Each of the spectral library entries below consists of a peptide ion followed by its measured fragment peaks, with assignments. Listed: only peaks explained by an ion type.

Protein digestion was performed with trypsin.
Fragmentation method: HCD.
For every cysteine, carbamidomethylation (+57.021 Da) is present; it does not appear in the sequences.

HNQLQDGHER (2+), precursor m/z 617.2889
110.072   100 imm H
175.120   13 y1
235.083   14 b2-17
252.109   34 b2
362.158   13 b3-18
498.243   66 y4
854.414   18 y7
965.452   12 y8-17
982.472   14 y8
1096.515   50 y9
Reliability: near certain, 99%